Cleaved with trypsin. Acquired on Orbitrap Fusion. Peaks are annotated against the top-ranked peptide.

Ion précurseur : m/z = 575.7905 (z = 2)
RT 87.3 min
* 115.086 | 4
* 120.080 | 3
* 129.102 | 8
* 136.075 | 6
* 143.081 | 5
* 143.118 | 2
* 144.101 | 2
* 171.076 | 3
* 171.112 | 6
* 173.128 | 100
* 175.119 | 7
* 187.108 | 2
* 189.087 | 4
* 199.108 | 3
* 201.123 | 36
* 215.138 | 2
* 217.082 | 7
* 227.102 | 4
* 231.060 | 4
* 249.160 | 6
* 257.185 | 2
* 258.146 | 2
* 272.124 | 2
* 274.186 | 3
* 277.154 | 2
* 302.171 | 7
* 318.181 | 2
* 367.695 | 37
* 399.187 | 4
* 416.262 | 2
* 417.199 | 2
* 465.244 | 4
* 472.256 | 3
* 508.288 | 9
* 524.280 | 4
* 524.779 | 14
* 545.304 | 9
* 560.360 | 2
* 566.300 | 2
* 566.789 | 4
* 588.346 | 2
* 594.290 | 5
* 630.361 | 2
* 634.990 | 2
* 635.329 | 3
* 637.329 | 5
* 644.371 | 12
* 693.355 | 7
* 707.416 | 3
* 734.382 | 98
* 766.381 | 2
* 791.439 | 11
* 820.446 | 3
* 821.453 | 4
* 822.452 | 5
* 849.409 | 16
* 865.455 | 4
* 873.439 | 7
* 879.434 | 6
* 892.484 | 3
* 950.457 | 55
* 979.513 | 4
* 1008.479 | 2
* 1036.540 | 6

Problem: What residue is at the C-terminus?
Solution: Arginine, R.

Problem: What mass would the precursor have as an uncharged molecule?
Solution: A neutral mass of 1149.566 Da follows from (m/z − 1.00728) × 2.

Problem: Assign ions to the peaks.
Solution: {"175.119": "y1 +R", "274.186": "y2 +V", "508.288": "y4 +SF", "637.329": "y5 +E", "734.382": "y6 +P", "367.695": "y6^2", "849.409": "y7 +D", "950.457": "y8 +T", "201.123": "b2 +SI", "302.171": "b3 +T", "417.199": "b4 +D", "399.187": "b4-18", "173.128": "a2", "566.789": "prec-18^2", "189.087": "internal-TD-28", "199.108": "internal-PE-28", "215.138": "internal-IT", "217.082": "internal-TD", "227.102": "internal-PE", "120.080": "F immonium"}

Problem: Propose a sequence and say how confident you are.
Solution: SITDPESFVR (0.99)
Probable co-eluting peptide: LGSTFVEQLR, charge 2, m/z 575.32; its peaks: b2 171.112, b3 258.146, y3 416.262, y4 545.304, y5 644.371, y6 791.439, y7 892.484, y8 979.513, y9 1036.540